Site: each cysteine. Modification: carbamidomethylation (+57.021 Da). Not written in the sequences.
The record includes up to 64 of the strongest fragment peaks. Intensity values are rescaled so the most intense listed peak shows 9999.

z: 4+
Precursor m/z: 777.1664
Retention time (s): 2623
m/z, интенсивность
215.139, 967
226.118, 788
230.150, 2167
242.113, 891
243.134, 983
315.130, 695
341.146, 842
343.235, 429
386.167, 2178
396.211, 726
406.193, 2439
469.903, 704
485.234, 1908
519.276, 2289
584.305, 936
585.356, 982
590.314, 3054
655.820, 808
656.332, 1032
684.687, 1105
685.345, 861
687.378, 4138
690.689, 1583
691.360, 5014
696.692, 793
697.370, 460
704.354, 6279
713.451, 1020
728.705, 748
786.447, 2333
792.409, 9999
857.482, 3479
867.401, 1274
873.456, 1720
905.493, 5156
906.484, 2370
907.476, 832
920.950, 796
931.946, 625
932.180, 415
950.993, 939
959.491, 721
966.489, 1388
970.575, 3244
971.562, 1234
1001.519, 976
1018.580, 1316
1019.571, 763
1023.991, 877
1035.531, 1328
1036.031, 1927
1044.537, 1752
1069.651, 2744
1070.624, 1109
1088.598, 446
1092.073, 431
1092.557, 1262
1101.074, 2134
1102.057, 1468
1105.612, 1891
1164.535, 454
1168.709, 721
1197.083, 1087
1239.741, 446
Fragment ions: 406.193 -> y4, 519.276 -> y5, 590.314 -> y6, 691.360 -> y7, 792.409 -> y8, 905.493 -> y9, 1018.580 -> y10, 1105.612 -> y11, 1197.083 -> y23++, 959.491 -> y27+++, 230.150 -> b2, 343.235 -> b3, 585.356 -> b5, 713.451 -> b6, 1088.598 -> b9, 1044.537 -> b19++, 696.692 -> b19+++, 1101.074 -> b20++, 1035.531 -> b19-H2O++, 1092.073 -> b20-H2O++, 1092.557 -> b20-NH3++, 215.139 -> int IT, 243.134 -> int LE, 315.130 -> int DQA, 341.146 -> int PDQ, 1036.031 -> b19-H2O++ iso1
Candidate peptides:
1. TKLELKPYDSQGKPDQATSLITTAIGSDK | confident, 99%
Modified residues: none; Formula: C135H225N35O48; Mass error: +4.0 ppm; Protein's organism: Amycolatopsis mediterranei; Stretches of unproven order: T1-K2, E4-L5, P7-D9, S10-T18, G26-K29

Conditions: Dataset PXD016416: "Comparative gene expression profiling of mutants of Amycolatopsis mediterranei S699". Source organism: Amycolatopsis mediterranei S699. Proteome profiling compares wild type Amycolatopsis mediterranei S699 with the mutant DCO#34, which produces 24-desmethylrifamycin B, at 42 h and 96 h of growth to study how rifamycin and its analog are made. A strain that does not produce the analog serves as negative control. Sample conditions: material: cells. The peptides result from digestion with trypsin. What were the spectra measured on? Q Exactive.